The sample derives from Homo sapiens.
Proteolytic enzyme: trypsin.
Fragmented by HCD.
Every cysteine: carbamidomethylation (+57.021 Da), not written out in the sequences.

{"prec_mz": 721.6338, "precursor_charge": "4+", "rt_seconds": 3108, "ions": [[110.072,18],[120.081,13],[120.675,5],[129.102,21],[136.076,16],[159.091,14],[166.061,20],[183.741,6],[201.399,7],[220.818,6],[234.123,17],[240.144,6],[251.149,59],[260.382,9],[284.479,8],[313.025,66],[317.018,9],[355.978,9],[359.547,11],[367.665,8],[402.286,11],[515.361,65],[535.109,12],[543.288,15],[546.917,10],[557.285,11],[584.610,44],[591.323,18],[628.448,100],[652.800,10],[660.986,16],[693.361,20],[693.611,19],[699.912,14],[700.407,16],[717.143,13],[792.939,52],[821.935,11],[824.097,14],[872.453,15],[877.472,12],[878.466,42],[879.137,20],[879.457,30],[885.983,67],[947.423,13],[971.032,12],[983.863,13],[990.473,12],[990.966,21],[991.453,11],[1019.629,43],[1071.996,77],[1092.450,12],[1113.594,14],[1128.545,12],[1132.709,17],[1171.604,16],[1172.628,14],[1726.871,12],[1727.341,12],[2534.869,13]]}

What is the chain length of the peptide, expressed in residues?
A total of 24 residues.

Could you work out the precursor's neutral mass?
Subtract 1.00728 from the m/z and multiply the result by 4: 2882.506 Da.

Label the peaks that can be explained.
402.286 → y(3)
515.361 → y(4)
628.448 → y(5)
1019.629 → y(8)
1132.709 → y(9)
699.912 → y(11)++
792.939 → y(13)++
885.983 → y(14)++
971.032 → y(16)++
1171.604 → y(20)++
824.097 → y(21)+++
878.466 → y(22)+++
693.361 → y(23)++++
251.149 → b(2)
557.285 → b(10)++
584.610 → b(15)+++
990.473 → b(17)++
1071.996 → b(18)++
1128.545 → b(19)++
129.102 → y(1)-H2O
877.472 → y(14)-NH3++
717.143 → precursor-H2O++++
110.072 → Imm-H
136.076 → Imm-Y
159.091 → Imm-W
693.611 → y(23)++++ isotope

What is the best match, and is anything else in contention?
IHYKAQSDGIWGEHEIDYILLVRK, probability 0.99